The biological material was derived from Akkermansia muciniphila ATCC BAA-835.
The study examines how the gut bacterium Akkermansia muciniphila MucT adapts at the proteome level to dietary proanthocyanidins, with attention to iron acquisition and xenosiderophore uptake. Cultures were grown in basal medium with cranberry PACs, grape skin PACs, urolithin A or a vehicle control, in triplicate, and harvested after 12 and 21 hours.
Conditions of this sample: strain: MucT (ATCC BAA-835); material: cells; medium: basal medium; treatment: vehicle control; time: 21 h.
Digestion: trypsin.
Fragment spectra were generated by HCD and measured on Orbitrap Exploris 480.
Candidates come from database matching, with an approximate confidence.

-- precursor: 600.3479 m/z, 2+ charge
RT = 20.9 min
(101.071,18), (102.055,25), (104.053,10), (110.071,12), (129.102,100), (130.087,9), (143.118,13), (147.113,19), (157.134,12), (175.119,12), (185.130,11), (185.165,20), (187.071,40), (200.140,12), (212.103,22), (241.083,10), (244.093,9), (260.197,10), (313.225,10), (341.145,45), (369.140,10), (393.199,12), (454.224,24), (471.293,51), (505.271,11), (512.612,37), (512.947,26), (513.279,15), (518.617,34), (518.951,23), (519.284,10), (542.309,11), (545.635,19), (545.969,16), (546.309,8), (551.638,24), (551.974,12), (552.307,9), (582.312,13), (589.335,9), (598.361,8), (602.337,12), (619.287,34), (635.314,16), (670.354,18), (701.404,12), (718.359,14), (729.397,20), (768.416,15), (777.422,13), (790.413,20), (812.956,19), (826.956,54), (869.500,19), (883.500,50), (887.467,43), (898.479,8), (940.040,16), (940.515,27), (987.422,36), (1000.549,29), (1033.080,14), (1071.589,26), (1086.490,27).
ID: KAIGEVMPNLK
Assignment confidence: near certain
Theoretical neutral mass: 1198.6744 Da
Bond coverage: 8 of 10
Measured neutral mass: 1198.681 Da
Fragment annotation:
102.055 immonium E
104.053 immonium M
129.102 y1-18
130.087 y1-17
147.113 y1
200.140 b2
260.197 y2
313.225 b3
471.293 y4
598.361 b6
602.337 y5
701.404 y6
729.397 b7
887.467 y8
1000.549 y9
1071.589 y10